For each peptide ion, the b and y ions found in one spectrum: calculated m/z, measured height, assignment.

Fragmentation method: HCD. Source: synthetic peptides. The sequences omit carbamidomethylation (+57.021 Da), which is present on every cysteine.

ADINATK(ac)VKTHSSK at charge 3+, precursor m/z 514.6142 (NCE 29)
[147.113,2] [y1]
[187.071,14] [b2]
[234.145,3] [y2]
[300.155,3] [b3]
[321.177,3] [y3]
[414.198,2] [b4]
[458.236,3] [y4]
[478.780,5] [y8 2+]
[485.235,1] [b5]
[529.304,19] [y9 2+]
[559.283,4] [y5]
[564.822,39] [y10 2+]
[621.844,100] [y11 2+]
[678.386,46] [y12 2+]
[687.378,6] [y6]
[735.899,22] [y13 2+]
[786.447,6] [y7]
[956.552,3] [y8]
[1057.600,3] [y9]
[1128.637,1] [y10]

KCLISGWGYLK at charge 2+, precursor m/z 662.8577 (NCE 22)
[147.113,32] [y1]
[260.197,33] [y2]
[289.133,16] [b2]
[402.217,13] [b3]
[480.282,9] [y4]
[515.301,17] [b4]
[598.810,18] [y10 2+]
[723.382,12] [y6]
[810.414,40] [y7]
[902.455,10] [b8]
[923.499,31] [y8]
[1036.583,50] [y9]
[1065.519,31] [b9]
[1178.603,24] [b10]
[1196.613,100] [y10]

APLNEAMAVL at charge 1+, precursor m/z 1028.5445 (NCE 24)
[396.224,4] [b4]
[525.267,19] [b5]
[596.304,17] [b6]
[727.344,32] [b7]
[747.371,1] [y7]
[798.381,53] [b8]
[897.450,100] [b9]
[957.507,1] [y9]